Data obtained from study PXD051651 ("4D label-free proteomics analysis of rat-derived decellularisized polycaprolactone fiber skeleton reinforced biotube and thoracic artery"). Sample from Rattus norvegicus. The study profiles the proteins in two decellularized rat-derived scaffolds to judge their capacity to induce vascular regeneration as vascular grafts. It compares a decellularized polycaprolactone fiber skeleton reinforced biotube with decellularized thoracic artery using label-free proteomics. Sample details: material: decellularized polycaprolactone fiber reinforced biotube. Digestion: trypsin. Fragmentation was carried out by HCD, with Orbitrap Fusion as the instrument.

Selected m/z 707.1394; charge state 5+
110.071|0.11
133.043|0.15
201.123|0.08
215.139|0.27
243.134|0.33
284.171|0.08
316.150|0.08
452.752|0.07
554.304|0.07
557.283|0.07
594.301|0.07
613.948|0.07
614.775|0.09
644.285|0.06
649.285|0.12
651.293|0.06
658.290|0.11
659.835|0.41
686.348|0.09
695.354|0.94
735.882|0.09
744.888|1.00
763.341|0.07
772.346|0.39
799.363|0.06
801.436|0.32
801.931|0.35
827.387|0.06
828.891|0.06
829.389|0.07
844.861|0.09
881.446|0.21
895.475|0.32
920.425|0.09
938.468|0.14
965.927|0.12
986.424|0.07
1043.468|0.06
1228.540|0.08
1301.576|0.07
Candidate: IESSSSHVSEGQSLDLNC(+57.02)LVAGQTHPQISWHK
Match confidence: good, 90%
Modifications: carbamidomethylation on C18
Calculated monoisotopic mass: 3530.6848 Da
Mass error: -6.9 ppm
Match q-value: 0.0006
Protein: Heparan sulfate proteoglycan 2 (Hspg2, F1LTJ5)
Protein positions: 2457-2488
Observed mass: 3530.661 Da
Order not shown by the fragments: I1-E2, S3-V8, S9-E10, G11-Q12, L14-D15, G22-H25, P26-I28, S29-W30, H31-K32
Annotated peaks: 110.071 imm(H) | 133.043 imm(C(cam)) | 201.123 internal SL | 215.139 a2 | 243.134 b2 | 284.171 y2 | 316.150 internal VSE | 557.283 y4 | 614.775 b12^2 | 649.285 b13-H2O^2 | 658.290 b13^2 | 659.835 y11^2 | 686.348 y12-H2O^2 | 695.354 y12^2 | 735.882 y13-H2O^2 | 744.888 y13^2 | 763.341 b15-H2O^2 | 772.346 b15^2 | 801.436 y14^2 | 801.931 y14^2 isotope | 827.387 b8 | 828.891 b16^2 | 829.389 b16^2 isotope | 881.446 y15^2 | 895.475 y7 | 938.468 y16^2 | 965.927 b18^2 | 1043.468 b10 | 1228.540 b12